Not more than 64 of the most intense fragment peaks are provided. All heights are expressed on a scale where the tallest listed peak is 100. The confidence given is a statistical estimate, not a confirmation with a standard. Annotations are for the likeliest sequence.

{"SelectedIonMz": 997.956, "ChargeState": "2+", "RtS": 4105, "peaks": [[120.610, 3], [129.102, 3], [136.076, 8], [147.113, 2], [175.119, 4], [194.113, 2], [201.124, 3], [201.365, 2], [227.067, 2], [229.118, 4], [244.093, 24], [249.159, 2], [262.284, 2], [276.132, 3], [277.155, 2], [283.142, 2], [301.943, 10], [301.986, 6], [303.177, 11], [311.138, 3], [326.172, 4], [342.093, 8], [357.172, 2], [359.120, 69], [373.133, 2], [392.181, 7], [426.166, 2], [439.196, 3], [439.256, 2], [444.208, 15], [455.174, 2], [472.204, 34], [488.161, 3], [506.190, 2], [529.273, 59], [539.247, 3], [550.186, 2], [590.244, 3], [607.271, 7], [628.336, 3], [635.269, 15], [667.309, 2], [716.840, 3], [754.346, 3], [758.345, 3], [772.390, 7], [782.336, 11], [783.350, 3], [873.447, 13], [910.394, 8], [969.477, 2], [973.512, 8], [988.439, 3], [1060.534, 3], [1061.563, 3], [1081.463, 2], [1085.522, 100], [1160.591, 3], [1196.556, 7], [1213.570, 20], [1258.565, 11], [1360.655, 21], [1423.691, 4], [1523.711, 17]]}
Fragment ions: 175.119 (y1), 303.177 (y2), 529.273 (y4), 628.336 (y5), 772.390 (y7), 873.447 (y8), 1085.522 (y10), 1213.570 (y11), 1360.655 (y12), 1523.711 (y13), 244.093 (b2), 359.120 (b3), 472.204 (b4), 635.269 (b5), 782.336 (b6), 910.394 (b7), 1196.556 (y11-NH3), 227.067 (b2-NH3), 342.093 (b3-NH3), 455.174 (b4-NH3), 444.208 (a4), 607.271 (a5), 754.346 (a6), 201.124 (int. DI-CO), 229.118 (int. DI), 249.159 (int. IY-CO), 276.132 (int. FQ), 277.155 (int. IY), 283.142 (int. YF-CO), 311.138 (int. YF), 326.172 (int. VPE), 392.181 (int. DIY), 439.196 (int. YFQ), 539.247 (int. DIYF), 136.076 (immonium Y)
Peptide matches:
1. DQDIYFQPDTGSVPEQR	near certain
PTMs: none
Share of listed intensity explained: 84%
Measured neutral mass: 1993.897 Da
Order taken from the database: D1-Q2, P8-D9, G11-S12, P14-E15

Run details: Biological source: Arabidopsis thaliana. The sample: strain: Columbia-0; genotype: wild type. Digest: trypsin. Setup: Q Exactive HF, HCD.